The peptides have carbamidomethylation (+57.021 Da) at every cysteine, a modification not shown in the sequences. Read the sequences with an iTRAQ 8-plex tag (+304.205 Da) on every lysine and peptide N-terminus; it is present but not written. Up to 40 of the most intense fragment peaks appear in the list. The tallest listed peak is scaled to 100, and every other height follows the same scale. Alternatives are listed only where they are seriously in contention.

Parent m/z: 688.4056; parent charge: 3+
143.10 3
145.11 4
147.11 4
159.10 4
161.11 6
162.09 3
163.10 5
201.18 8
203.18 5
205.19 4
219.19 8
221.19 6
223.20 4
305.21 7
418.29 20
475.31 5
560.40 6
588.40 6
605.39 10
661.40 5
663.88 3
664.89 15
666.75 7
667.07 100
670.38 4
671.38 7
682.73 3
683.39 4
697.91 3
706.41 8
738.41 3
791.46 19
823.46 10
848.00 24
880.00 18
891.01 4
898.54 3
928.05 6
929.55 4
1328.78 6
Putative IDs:
1. IGIM(ox)PGYIHRPGK (almost certain, 99%)
PTMs: oxidation on M4; Chemical formula: C80[13C]14H155N25[15N]2O22S; Theoretical neutral mass: 2062.1971 Da; Bonds covered: 6 of 12; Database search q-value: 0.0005; From protein: Succinate--CoA ligase [ADP-forming] subunit alpha, mitochondrial (SCS-alpha, B7G0K7); Position in protein: 140-152
Peak identities:
143.10 3 unassigned
145.11 4 unassigned
147.11 4 unassigned
159.10 4 unassigned
161.11 6 unassigned
162.09 3 unassigned
163.10 5 unassigned
201.18 8 unassigned
203.18 5 unassigned
205.19 4 unassigned
219.19 8 unassigned
221.19 6 unassigned
223.20 4 unassigned
305.21 7 tag ion
418.29 20 b1
475.31 5 b2
560.40 6 a3
588.40 6 b3
605.39 10 y3
661.40 5 unassigned
663.88 3 unassigned
664.89 15 y9 2+
666.75 7 unassigned
667.07 100 p-CH4SO 3+
670.38 4 unassigned
671.38 7 unassigned
682.73 3 p-NH3 3+
683.39 4 unassigned
697.91 3 unassigned
706.41 8 y10-CH4SO 2+
738.41 3 y10 2+
791.46 19 y12-CH4SO 2+
823.46 10 y12 2+
848.00 24 unassigned
880.00 18 unassigned
891.01 4 unassigned
898.54 3 y5
928.05 6 unassigned
929.55 4 unassigned
1328.78 6 y9

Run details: Sample species: Phaeodactylum tricornutum. Experimental condition: material: cells. Enzyme: trypsin. Instrument used: LTQ Orbitrap Velos.